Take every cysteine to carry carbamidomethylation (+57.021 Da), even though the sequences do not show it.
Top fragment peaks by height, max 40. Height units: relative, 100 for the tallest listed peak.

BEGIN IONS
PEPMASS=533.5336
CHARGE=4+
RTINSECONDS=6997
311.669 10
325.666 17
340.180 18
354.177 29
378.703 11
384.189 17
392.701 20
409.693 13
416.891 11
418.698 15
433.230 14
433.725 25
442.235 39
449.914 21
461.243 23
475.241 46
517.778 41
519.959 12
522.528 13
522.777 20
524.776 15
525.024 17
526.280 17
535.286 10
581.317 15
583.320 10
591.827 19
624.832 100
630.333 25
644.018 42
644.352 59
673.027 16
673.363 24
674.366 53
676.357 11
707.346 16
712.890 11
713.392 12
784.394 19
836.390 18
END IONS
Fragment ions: y(6)(2+) 325.666; y(7) +G 707.346; y(7)(2+) 354.177; y(8) +E 836.390; y(8)(2+) 418.698; y(9)(2+) +L 475.241; y(11)(2+) +VL 581.317; y(12)(2+) +S 624.832; y(12)(3+) 416.891; y(13)(2+) +V 674.366; y(13)(3+) 449.914; y(15)(3+) +PL 519.959; y(18)(3+) +DRT 644.018; y(19)(3+) +S 673.027; b(7) 784.394; b(7)(2+) 392.701; b(8)(2+) +V 442.235; b(10)(2+) +SV 535.286; b(11)(2+) +L 591.827; b(13)(2+) +LE 712.890; y(8)-H2O(2+) 409.693; y(10)-H2O(2+) 522.777; b(7)-NH3(2+) 384.189; b(8)-H2O(2+) 433.230; b(8)-NH3(2+) 433.725; b(10)-H2O(2+) 526.280; b(11)-NH3(2+) 583.320; y(18)(3+)+i 644.352; y(19)(3+)+i 673.363; b(13)(2+)+i 713.392
Top candidate: NSDRTPLVSVLLEGPPHS[Formyl]GK - 80%
Neutral mass: 2130.105 Da

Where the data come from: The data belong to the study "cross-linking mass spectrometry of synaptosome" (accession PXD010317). Sample organism: Mus musculus. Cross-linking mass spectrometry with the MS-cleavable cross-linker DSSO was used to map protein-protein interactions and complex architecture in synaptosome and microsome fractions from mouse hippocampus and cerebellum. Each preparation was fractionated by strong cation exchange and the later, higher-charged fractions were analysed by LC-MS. Recorded for this sample: run type: fraction series; strain: C57BL/6; material: hippocampus; extract: synaptosome fraction; treatment: DSSO cross-linking; fraction: SCX fraction 17. For digestion, trypsin was used. Acquisition: CID on LTQ Orbitrap Elite.